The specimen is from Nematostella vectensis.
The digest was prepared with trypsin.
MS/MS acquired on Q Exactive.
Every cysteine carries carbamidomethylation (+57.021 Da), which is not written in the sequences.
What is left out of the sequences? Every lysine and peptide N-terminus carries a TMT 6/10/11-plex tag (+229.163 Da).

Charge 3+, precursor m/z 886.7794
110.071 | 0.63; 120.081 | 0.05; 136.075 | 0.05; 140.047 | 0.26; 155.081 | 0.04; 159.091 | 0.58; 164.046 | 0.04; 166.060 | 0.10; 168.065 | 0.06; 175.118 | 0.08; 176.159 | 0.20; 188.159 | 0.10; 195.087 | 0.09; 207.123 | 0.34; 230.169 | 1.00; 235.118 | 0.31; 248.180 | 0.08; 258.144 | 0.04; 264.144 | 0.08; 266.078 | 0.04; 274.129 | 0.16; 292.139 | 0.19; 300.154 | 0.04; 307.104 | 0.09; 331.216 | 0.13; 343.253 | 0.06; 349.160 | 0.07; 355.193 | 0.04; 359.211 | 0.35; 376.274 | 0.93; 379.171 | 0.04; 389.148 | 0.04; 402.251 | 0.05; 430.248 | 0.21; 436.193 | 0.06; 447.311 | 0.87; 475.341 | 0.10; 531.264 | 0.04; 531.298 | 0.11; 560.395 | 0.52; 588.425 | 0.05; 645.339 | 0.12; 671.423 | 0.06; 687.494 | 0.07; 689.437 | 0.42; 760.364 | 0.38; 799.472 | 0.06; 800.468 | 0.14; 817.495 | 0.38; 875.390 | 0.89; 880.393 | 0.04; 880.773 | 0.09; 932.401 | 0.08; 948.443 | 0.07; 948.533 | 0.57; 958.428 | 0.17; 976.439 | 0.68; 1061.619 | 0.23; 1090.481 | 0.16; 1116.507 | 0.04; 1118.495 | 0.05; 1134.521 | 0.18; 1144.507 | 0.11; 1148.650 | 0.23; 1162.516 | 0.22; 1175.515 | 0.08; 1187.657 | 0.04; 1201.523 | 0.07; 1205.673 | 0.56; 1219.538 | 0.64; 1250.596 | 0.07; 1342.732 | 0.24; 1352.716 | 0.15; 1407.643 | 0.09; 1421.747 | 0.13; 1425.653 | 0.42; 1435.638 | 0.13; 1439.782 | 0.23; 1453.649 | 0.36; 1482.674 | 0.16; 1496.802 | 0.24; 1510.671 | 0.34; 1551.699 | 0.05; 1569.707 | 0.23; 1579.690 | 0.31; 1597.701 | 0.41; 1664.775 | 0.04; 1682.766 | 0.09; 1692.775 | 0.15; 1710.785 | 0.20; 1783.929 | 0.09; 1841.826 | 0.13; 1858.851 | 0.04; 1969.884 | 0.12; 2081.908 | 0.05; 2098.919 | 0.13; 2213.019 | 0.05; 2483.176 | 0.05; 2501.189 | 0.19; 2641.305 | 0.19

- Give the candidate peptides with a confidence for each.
  EATNDDTWGPHGSLMQEIAK
Confidence in the match: confident

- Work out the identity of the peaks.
  376.274: y1, 447.311: y2, 560.395: y3, 689.437: y4, 817.495: y5, 948.533: y6, 1061.619: y7, 1148.650: y8, 1205.673: y9, 1342.732: y10, 1439.782: y11, 1496.802: y12, 1783.929: y14, 359.211: b1, 430.248: b2, 531.298: b3, 645.339: b4, 760.364: b5, 875.390: b6, 976.439: b7, 1162.516: b8, 1219.538: b9, 1453.649: b11, 1510.671: b12, 1597.701: b13, 1710.785: b14, 1841.826: b15, 1969.884: b16, 2098.919: b17, 671.423: y4-H2O, 800.468: y5-NH3, 1187.657: y9-H2O, 958.428: b7-H2O, 1144.507: b8-H2O, 1201.523: b9-H2O, 1435.638: b11-H2O, 1579.690: b13-H2O, 1692.775: b14-H2O, 2081.908: b17-NH3, 331.216: a1, 402.251: a2, 948.443: a7, 1134.521: a8, 1425.653: a11, 1482.674: a12, 1569.707: a13, 880.773: precursor-H2O+++, 155.081: GP internal, 195.087: HG internal, 207.123: PH-CO internal, 235.118: PH internal, 258.144: GSL internal, 292.139: GPH internal, 349.160: GPHG internal, 379.171: PHGS internal, 389.148: MQE internal, 110.071: Imm-H, 159.091: Imm-W, 230.169: cleaved tag

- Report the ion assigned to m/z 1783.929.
  The peak at m/z 1783.929 comes from y14, that is, the last 14 residues (TWGPHGSLMQEIAK), charge 1+.

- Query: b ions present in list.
  b1, b2, b3, b4, b5, b6, b7, b8, b9, b11, b12, b13, b14, b15, b16 and b17.

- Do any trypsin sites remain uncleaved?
  Zero.

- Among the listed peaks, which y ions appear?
  y1, y2, y3, y4, y5, y6, y7, y8, y9, y10, y11, y12 and y14.